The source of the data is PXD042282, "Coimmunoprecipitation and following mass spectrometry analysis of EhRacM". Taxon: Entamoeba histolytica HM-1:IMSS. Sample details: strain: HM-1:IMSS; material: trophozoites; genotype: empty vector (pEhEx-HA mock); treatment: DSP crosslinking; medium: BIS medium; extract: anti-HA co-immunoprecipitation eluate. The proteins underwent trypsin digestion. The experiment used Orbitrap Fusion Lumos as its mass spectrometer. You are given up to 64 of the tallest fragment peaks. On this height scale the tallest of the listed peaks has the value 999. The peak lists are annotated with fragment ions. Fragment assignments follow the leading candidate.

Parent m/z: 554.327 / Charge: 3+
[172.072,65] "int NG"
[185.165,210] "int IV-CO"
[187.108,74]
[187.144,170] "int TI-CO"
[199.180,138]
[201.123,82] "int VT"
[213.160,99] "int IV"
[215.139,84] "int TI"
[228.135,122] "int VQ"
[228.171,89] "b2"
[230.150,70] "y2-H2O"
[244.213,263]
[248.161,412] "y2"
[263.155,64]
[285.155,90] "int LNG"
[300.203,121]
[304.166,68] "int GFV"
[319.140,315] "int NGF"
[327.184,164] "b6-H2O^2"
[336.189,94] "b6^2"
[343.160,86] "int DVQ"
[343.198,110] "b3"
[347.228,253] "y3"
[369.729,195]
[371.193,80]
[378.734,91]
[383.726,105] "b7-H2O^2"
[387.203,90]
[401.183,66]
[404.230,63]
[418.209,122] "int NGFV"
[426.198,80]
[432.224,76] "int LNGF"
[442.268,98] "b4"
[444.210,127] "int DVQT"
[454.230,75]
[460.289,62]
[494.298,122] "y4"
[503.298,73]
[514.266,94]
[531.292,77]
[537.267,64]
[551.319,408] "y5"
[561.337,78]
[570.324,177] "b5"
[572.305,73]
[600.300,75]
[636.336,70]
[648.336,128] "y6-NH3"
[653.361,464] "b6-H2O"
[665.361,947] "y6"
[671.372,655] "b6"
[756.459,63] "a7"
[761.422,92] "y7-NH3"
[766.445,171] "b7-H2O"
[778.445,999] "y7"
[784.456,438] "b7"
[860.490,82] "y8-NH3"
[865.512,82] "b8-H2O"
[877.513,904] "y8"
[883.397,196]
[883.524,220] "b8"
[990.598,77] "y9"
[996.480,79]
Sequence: VKDVQTIVLNGFVTK (99%)
Modified residues: none
Formula: C76H129N19O22
Calculated monoisotopic mass: 1659.9560 Da
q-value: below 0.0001
Observed mass: 1659.959 Da
Order not shown by the fragments: V1-K2, T14-K15